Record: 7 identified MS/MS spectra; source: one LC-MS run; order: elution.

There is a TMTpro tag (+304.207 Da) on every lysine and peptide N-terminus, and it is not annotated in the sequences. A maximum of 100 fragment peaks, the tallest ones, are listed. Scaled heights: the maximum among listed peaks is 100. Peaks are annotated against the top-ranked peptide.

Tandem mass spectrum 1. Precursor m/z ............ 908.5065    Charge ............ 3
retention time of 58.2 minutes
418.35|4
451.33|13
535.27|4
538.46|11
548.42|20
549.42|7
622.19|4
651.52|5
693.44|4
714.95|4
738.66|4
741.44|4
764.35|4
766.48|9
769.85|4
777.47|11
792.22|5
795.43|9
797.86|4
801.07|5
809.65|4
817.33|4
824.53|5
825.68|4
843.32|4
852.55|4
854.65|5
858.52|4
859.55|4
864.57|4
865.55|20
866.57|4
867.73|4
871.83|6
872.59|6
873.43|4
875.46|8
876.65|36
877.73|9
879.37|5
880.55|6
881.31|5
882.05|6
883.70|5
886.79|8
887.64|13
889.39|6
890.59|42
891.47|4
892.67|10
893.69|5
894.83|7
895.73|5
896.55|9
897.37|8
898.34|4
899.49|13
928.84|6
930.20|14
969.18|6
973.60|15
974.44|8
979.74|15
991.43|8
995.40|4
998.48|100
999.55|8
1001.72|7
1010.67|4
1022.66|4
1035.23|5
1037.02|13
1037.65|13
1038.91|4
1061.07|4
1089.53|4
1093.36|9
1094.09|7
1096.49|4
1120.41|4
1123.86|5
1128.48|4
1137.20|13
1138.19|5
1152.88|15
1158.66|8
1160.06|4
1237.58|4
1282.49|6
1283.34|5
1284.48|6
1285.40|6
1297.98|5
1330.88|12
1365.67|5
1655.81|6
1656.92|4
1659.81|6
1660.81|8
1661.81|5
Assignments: 451.33 [y(1) +K], 538.46 [y(2) +S], 651.52 [y(3) +L], 766.48 [y(4) +D], 865.55 [y(5) +V], 741.44 [y(10)^2+], 858.52 [y(12)^2+ +SF], 548.42 [b(5)^2+], 801.07 [b(9)^2+], 930.20 [b(11)^2+ +EE], 979.74 [b(12)^2+ +V], 1037.02 [b(13)^2+ +D], 1093.36 [b(14)^2+ +L], 1137.20 [b(15)^2+ +S], 866.57 [y(5) isotope]
Sequence: KAEASFWTAEEVDLSK
Certainty: confident, 99%
Elemental formula: C105[13C]21H198N22[15N]6O37; Share of listed intensity explained: 19%; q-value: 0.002; Observed mass: 2722.498 Da

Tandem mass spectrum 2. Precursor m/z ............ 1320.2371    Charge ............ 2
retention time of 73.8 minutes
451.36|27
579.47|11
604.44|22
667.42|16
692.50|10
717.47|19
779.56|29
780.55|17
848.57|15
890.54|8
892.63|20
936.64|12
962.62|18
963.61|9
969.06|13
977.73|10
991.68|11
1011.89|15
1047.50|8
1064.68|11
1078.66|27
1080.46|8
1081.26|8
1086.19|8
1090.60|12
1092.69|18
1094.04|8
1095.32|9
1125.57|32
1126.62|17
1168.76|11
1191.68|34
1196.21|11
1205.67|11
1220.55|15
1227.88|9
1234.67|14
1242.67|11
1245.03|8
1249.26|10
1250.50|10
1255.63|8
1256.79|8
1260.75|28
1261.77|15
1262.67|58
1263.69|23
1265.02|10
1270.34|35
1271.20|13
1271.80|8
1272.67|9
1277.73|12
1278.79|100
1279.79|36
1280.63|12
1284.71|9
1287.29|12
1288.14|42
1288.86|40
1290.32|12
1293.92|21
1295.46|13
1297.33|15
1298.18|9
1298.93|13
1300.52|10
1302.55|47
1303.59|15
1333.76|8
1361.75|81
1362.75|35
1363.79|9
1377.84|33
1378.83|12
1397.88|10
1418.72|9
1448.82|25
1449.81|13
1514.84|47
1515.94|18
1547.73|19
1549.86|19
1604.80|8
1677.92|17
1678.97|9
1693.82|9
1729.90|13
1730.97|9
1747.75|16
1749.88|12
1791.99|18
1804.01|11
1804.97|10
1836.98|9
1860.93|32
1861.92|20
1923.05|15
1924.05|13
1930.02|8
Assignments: 451.36 [y(1) +K], 579.47 [y(2) +Q], 692.50 [y(3) +L], 779.56 [y(4) +S], 892.63 [y(5) +L], 991.68 [y(6) +V], 1092.69 [y(7) +T], 1278.79 [y(9) +GE], 1377.84 [y(10) +V], 1514.84 [y(11) +H], 1677.92 [y(12) +Y], 1791.99 [y(13) +N], 1923.05 [y(14) +M], 604.44 [b(3) +AEV], 717.47 [b(4) +I], 848.57 [b(5) +M], 962.62 [b(6) +N], 1125.57 [b(7) +Y], 1262.67 [b(8) +H], 1361.75 [b(9) +V], 1418.72 [b(10) +G], 1547.73 [b(11) +E], 1860.93 [b(14) +TVL], 1260.75 [y(9)-H2O], 1729.90 [b(13)-H2O], 1930.02 [b(15)-H2O], 1234.67 [a(8)], 1333.76 [a(9)], 780.55 [y(4) isotope], 963.61 [b(6) isotope], 1126.62 [b(7) isotope], 1263.69 [b(8) isotope], 1279.79 [y(9) isotope], 1362.75 [b(9) isotope], 1378.83 [y(10) isotope], 1515.94 [y(11) isotope], 1678.97 [y(12) isotope], 1730.97 [b(13)-H2O isotope], 1861.92 [b(14) isotope], 1924.05 [y(14) isotope]
Sequence: AEVIMNYHVGETVLSLQK
Certainty: confident, 99%
Elemental formula: C106[13C]14H197N25[15N]4O34S; Share of listed intensity explained: 53%; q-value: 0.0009; Observed mass: 2638.460 Da

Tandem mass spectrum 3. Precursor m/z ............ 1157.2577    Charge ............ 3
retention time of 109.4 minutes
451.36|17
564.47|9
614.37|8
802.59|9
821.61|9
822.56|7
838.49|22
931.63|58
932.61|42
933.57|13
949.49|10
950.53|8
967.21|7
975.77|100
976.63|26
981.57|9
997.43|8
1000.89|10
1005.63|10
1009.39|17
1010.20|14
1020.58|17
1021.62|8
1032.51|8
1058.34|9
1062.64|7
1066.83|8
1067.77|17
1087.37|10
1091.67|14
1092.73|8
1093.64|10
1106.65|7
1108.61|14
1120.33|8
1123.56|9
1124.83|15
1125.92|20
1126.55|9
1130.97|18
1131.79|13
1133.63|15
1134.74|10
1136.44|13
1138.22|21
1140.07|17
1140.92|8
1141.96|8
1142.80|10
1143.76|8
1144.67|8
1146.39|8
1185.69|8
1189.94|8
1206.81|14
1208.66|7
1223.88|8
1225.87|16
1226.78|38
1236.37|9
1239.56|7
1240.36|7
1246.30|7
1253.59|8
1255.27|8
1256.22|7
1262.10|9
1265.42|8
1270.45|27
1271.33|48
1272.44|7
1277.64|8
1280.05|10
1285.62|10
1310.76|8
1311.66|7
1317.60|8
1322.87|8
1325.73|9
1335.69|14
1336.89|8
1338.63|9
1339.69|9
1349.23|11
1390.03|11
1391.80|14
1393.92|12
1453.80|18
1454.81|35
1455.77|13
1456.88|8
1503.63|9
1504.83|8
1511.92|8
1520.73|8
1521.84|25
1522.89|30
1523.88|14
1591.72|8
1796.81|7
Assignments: 451.36 [y(1) +K], 564.47 [y(2) +L], 821.61 [y(4) +QE], 949.49 [y(5) +Q], 1020.58 [y(6) +A], 1091.67 [y(7) +A], 1391.80 [y(10) +DAN], 1009.39 [y(16)^2+], 1066.83 [y(17)^2+ +D], 1270.45 [y(20)^2+ +PM[+15.9949]Y], 802.59 [b(5)], 931.63 [b(6) +E], 1338.63 [b(9) +PM[+15.9949]Y], 975.77 [b(15)^2+], 1225.87 [b(20)^2+], 967.21 [b(15)-H2O^2+], 1310.76 [a(9)], 1522.89 [a(11)], 1453.80 [b(10) or b(24)^2+], 932.61 [b(6) isotope], 950.53 [y(5) isotope], 1021.62 [y(6) isotope], 1092.73 [y(7) isotope], 1339.69 [b(9) isotope]
Sequence: ALEALEPM[+15.9949]YDPDTLAQDANAAQQELK
Certainty: fairly confident, 90%
Elemental formula: C138[13C]14H243N33[15N]4O52S; Share of listed intensity explained: 35%; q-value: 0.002; Observed mass: 3468.751 Da

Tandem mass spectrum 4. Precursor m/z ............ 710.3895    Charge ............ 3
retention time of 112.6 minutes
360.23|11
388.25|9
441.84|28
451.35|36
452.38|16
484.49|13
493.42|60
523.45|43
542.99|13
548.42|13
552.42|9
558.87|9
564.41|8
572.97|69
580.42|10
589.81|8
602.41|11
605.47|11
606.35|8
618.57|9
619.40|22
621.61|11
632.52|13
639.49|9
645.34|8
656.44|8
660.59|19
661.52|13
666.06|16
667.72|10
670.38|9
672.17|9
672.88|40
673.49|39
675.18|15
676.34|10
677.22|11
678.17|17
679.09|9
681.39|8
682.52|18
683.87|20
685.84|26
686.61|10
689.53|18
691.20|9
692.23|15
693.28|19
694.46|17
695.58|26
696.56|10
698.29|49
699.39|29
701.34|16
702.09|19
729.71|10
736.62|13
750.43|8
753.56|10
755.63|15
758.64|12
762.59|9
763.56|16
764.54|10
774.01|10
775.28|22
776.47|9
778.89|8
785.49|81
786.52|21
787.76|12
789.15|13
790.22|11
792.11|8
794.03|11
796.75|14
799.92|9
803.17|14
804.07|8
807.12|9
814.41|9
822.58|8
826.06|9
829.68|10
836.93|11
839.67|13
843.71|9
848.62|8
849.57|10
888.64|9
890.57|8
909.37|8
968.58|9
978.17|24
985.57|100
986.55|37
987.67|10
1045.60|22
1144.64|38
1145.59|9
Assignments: 602.41 [y(4)], 673.49 [y(5) +A], 985.57 [y(8) +PNT], 493.42 [y(8)^2+], 542.99 [y(9)^2+ +V], 672.88 [y(11)^2+ +PY], 839.67 [y(14)^2+ +YGL], 785.49 [b(4)], 1045.60 [b(6) +PY], 523.45 [b(6)^2+], 1144.64 [b(7) +V], 572.97 [b(7)^2+], 621.61 [b(8)^2+ +P], 978.17 [b(14)^2+], 786.52 [b(4) isotope], 986.55 [y(8) isotope], 1145.59 [b(7) isotope]
Sequence: FYGLPYVPNTAWQLR
Certainty: confident, 99%
Elemental formula: C97[13C]7H150N22[15N]2O24; Share of listed intensity explained: 37%; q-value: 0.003; Observed mass: 2128.147 Da

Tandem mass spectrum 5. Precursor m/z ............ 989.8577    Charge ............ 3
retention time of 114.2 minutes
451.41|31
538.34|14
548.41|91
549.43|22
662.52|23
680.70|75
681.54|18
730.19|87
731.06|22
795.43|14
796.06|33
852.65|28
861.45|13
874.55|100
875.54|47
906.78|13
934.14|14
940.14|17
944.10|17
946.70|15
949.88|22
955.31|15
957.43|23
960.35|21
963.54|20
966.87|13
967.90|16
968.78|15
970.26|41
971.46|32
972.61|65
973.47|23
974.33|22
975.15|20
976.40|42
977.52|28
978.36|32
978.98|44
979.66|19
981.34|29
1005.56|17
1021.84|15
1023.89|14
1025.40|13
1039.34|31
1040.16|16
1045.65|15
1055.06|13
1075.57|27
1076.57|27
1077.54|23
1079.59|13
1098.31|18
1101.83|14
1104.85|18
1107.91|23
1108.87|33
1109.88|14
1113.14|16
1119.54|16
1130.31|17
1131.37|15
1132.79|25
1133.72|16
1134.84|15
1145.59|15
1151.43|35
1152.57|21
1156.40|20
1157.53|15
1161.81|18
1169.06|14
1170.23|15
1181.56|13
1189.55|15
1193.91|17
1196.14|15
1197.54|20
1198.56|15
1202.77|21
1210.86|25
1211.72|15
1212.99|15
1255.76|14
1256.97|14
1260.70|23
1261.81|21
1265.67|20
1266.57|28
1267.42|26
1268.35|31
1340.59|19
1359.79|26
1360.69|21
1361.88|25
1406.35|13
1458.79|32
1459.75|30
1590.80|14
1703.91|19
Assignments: 451.41 [y(1) +K], 548.41 [y(2) +P], 662.52 [y(3) +N], 874.55 [y(5) +PD], 1151.43 [y(7) +YN], 1265.67 [y(8) +N], 976.40 [b(5)], 1075.57 [b(6) +V], 1132.79 [b(7) +G], 1260.70 [b(8) +Q], 1359.79 [b(9) +V], 1458.79 [b(10) +V], 730.19 [b(10)^2+], 795.43 [b(11)^2+ +M], 1210.86 [b(18)^2+], 549.43 [y(2) isotope], 875.54 [y(5) isotope], 977.52 [b(5) isotope], 1133.72 [b(7) isotope], 1152.57 [y(7) isotope], 1261.81 [b(8) isotope], 1360.69 [b(9) isotope], 1459.75 [b(10) isotope]
Sequence: WQDLEVGQVVMLNYNPDNPK
Certainty: confident, 99%
Elemental formula: C121[13C]14H209N29[15N]4O39S; Share of listed intensity explained: 34%; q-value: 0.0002; Observed mass: 2966.551 Da

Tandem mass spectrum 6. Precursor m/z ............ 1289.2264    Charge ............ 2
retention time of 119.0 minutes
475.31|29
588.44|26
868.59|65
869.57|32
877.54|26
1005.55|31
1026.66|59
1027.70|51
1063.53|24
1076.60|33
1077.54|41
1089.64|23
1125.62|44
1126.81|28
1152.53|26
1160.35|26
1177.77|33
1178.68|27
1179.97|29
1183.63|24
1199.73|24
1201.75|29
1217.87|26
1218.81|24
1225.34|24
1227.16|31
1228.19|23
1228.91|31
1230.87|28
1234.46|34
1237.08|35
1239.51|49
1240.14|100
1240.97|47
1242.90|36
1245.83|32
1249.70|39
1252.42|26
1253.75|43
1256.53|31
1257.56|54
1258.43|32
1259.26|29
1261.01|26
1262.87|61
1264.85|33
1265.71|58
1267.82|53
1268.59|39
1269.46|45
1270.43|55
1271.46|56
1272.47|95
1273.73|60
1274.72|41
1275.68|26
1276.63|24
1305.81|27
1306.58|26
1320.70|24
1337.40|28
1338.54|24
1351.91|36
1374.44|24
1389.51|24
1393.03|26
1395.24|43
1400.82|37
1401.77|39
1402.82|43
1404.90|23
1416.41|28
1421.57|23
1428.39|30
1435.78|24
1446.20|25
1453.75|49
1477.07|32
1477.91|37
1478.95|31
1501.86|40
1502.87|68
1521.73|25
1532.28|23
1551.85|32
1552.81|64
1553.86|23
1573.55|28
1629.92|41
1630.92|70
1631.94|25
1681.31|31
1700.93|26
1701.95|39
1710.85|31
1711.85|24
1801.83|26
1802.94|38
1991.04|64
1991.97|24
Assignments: 868.59 [y(8)], 1026.66 [y(10) +GT], 1125.62 [y(11) +V], 1272.47 [y(12) +F], 1400.82 [y(14) +GA], 1501.86 [y(15) +T], 1629.92 [y(17) +GA], 1700.93 [y(18) +A], 1801.83 [y(19) +T], 475.31 [b(2) +AV], 588.44 [b(3) +I], 877.54 [b(6) +GMT], 1005.55 [b(8) +AG], 1076.60 [b(9) +A], 1177.77 [b(10) +T], 1234.46 [b(11) +G], 1305.81 [b(12) +A], 1551.85 [b(14) +FV], 869.57 [y(8) isotope], 1126.81 [y(11) isotope], 1178.68 [b(10) isotope], 1401.77 [y(14) isotope]
Sequence: AVIGMTAGATGAFVGTPAEVALIR
Certainty: fairly confident, 90%
Elemental formula: C109[13C]7H194N28[15N]2O33S; Share of listed intensity explained: 23%; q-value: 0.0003; Observed mass: 2576.438 Da

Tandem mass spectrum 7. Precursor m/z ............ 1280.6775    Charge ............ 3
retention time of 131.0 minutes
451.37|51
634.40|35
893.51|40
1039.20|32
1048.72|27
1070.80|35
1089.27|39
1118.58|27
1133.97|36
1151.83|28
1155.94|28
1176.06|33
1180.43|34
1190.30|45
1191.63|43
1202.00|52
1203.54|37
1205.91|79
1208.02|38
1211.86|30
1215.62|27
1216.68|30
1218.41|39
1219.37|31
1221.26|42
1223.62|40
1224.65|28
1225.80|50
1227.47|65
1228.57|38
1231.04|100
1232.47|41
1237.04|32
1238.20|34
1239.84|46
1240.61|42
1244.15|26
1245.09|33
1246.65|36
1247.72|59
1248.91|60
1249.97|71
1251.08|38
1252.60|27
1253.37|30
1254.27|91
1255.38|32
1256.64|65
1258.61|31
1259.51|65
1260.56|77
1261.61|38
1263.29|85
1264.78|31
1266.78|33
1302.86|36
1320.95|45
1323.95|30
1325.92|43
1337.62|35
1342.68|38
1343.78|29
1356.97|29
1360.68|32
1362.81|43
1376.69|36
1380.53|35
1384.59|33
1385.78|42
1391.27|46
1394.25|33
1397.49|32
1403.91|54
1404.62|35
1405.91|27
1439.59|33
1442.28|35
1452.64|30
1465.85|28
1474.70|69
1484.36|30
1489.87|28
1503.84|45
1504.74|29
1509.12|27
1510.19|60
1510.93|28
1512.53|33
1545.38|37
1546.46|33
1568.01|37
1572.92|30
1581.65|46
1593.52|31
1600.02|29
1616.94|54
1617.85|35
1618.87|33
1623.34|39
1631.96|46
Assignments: 451.37 [y(1) +K], 893.51 [y(6)], 1397.49 [y(27)^2+], 634.40 [b(3) +MVV], 1118.58 [b(8)], 1246.65 [b(9) +Q], 1503.84 [b(12) +GTV], 1616.94 [b(13) +I], 1510.19 [b(29)^2+], 1545.38 [b(30)^2+ +A], 1600.02 [b(13)-NH3], 1617.85 [b(13) isotope]
Sequence: MVVPTQSAQGTVIGSSPQMSGMAALAAAAAATQK
Certainty: fairly confident, 90%
Elemental formula: C151[13C]14H281N41[15N]4O52S3; Share of listed intensity explained: 12%; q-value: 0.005; Observed mass: 3839.011 Da

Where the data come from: The sample was prepared from Homo sapiens. The sample: strain: HEK293T; material: cultured cells; extract: AHA-labelled newly synthesized proteins, streptavidin enrichment. Proteins were subjected to digestion with trypsin. Which instrument and fragmentation? Orbitrap Fusion Lumos and CID. Fragments were measured at unit resolution, so match them within 0.5 m/z.